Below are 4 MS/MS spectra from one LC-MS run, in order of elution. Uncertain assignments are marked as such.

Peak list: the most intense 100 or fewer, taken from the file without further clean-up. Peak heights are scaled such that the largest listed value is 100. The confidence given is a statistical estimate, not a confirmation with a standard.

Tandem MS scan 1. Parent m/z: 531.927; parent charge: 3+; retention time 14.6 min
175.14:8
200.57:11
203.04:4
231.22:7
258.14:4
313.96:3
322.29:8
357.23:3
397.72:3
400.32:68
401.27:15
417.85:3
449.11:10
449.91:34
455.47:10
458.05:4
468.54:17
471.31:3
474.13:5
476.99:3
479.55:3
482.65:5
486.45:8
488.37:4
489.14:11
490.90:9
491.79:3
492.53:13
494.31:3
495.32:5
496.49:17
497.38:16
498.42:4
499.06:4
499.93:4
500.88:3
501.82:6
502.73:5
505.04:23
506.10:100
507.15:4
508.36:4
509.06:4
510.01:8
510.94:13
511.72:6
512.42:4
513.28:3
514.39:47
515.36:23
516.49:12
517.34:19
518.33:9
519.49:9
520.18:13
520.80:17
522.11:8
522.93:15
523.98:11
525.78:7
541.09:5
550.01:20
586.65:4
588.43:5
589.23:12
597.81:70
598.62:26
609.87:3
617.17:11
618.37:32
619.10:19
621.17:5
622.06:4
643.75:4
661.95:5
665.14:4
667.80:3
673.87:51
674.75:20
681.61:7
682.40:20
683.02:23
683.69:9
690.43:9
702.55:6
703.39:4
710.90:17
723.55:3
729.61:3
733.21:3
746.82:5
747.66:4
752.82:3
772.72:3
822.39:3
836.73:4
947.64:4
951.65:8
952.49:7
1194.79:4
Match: TQ[+0.9840]QHYYEKDPKR 90%; else TQQ[+0.9840]HYYEKDPKR 5%
Elemental formula: C70H104N20O23; Backbone bonds with an ion: 7 of 11
Identified fragments, taking the likeliest candidate:
175.14  y(1)
231.22  b(2)
400.32  y(3)
401.27  y(3) isotope
455.47  y(10) 3+
468.54  y(7) 2+
496.49  b(4)
550.01  y(8) 2+
597.81  b(9) 2+
618.37  y(9) 2+
682.40  y(10) 2+
822.39  b(6)

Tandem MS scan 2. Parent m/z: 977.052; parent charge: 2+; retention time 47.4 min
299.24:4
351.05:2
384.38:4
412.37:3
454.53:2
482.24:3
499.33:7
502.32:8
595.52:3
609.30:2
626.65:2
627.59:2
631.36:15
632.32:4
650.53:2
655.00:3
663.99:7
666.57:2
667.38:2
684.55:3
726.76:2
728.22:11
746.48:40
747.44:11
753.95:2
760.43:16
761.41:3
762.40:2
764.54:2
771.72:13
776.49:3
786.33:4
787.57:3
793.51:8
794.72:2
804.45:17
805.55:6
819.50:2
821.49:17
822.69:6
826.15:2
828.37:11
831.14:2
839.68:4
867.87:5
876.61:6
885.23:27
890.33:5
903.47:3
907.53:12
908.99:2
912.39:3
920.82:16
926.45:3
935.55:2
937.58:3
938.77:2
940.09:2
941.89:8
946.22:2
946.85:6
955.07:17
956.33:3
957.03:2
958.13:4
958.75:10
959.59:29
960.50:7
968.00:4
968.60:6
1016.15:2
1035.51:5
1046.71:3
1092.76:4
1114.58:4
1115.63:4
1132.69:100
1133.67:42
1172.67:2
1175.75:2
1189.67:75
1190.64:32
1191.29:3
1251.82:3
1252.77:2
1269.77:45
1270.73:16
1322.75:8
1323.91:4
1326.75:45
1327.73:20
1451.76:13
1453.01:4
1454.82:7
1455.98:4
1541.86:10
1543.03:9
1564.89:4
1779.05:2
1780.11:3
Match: no peptide assigned

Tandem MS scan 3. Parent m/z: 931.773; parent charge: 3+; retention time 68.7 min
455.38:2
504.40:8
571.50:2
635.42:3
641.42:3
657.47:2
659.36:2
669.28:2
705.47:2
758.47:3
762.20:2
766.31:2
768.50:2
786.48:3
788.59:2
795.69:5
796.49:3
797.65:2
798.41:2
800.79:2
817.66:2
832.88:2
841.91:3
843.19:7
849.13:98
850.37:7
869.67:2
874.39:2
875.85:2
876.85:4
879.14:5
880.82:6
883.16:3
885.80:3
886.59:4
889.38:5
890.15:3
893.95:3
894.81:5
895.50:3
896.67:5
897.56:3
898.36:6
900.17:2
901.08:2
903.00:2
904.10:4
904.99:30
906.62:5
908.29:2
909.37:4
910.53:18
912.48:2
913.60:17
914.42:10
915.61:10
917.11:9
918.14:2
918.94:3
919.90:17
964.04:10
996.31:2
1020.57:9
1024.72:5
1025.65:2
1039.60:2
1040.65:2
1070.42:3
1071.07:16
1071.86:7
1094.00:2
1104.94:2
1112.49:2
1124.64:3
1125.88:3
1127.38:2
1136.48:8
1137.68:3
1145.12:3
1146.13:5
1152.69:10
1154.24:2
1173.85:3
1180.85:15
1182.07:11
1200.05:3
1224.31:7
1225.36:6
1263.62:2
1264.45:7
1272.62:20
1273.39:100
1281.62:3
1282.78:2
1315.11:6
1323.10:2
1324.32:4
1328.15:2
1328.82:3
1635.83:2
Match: M[+15.9949]TPSGYTLDQ[+0.9840]C[+57.0215]IQTGVDNPGHPFIK 60%; else M[+15.9949]TPSGYTLDQC[+57.0215]IQTGVDN[+0.9840]PGHPFIK 20%
Identified fragments, taking the likeliest candidate:
504.40  y(4)
841.91  y(15) 2+
849.13  y(23) 3+
906.62  y(16) 2+
909.37  y(8)
964.04  y(17) 2+
1020.57  y(18) 2+
1024.72  y(9)
1025.65  y(9) isotope
1071.07  y(19) 2+
1136.48  b(21)-H2O 2+
1152.69  y(20) 2+
1180.85  y(11) or y(21) 2+
1273.39  y(23) 2+
1281.62  y(12)
1282.78  y(12) isotope

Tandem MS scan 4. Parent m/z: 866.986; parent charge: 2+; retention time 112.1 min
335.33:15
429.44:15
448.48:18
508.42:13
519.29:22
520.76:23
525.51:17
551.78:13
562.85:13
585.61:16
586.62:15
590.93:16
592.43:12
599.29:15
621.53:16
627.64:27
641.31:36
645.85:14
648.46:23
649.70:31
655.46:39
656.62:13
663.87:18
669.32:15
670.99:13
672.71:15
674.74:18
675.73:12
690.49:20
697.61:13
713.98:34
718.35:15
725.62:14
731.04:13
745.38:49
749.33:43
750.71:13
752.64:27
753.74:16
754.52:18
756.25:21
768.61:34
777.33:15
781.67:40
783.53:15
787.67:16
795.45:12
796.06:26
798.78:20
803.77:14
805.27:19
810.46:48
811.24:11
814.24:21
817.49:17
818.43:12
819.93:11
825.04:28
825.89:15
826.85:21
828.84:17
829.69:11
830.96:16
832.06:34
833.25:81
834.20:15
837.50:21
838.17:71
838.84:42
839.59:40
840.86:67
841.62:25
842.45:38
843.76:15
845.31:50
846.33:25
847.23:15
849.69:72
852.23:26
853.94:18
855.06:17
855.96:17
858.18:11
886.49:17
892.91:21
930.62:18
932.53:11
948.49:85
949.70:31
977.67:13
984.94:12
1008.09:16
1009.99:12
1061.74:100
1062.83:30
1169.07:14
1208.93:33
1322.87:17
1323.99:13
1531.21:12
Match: ILLANFLAQTEALM[+57.0215]K 65%; else ILLANFLAQTEALMK[+57.0215] 10%
Identified fragments, taking the likeliest candidate:
335.33  y(2)
448.48  y(3)
508.42  b(5)-NH3
519.29  y(4)
525.51  b(5)
648.46  y(5)
655.46  b(6)-NH3
656.62  b(6)-NH3 isotope
697.61  y(12) 2+
749.33  y(6)
810.46  y(14) 2+
858.18  precursor-H2O 2+
948.49  y(8)
1061.74  y(9)
1062.83  y(9) isotope
1208.93  y(10)
1322.87  y(11)
1323.99  y(11) isotope

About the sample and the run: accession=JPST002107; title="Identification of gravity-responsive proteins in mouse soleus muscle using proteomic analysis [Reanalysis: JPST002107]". Organism(s): Mus musculus. The sample was digested using trypsin. MS instrument: LTQ Orbitrap Elite | fragmentation: CID. Fragments were measured at unit resolution, so match them within 0.5 m/z.